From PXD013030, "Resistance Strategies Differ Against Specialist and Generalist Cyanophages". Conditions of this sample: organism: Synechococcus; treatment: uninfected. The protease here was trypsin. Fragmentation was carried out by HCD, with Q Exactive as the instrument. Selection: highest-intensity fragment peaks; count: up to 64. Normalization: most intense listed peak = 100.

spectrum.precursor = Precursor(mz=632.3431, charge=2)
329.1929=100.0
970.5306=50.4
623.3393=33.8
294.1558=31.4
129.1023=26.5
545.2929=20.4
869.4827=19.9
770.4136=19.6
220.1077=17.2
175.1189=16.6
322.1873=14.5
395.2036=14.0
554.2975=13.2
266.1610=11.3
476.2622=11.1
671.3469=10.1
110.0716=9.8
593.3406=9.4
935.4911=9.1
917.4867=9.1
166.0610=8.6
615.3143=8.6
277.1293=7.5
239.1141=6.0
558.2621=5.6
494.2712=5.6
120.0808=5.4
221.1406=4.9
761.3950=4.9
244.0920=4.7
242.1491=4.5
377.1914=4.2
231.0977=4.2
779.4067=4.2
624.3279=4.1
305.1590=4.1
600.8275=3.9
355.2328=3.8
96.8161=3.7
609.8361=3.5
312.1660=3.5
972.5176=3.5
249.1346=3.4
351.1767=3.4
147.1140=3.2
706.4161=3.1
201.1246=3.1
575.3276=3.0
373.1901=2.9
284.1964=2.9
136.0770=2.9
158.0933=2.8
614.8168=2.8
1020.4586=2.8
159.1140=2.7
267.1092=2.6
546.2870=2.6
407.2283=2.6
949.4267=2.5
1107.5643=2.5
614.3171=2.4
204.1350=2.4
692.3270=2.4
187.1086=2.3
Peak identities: 175.12 is y1; 329.19 is y3; 558.26 is y5; 671.35 is y6; 770.41 is y7; 869.48 is y8; 970.53 is y9; 554.30 is y10 2+; 294.16 is b2; 395.20 is b3; 494.27 is b4; 593.34 is b5; 935.49 is b8; 545.29 is b10 2+; 158.09 is y1-NH3; 312.17 is y3-NH3; 377.19 is b3-H2O; 476.26 is b4-H2O; 575.33 is b5-H2O; 917.49 is b8-H2O; 129.10 is a1; 266.16 is a2; 623.34 is precursor-H2O 2+; 201.12 is internal-TV; 239.11 is internal-HT; 110.07 is imm(H)
Proposed peptides:
  (+57.02)-VHTVVINDPGR (prob. 85%)
Modifications: carbamidomethylation on the N-terminus
Monoisotopic mass: 1262.6731 Da
Precursor error: -1.2 ppm
Share of listed intensity explained: 73%
Residues whose order the peaks leave open: N7-D8, P9-G10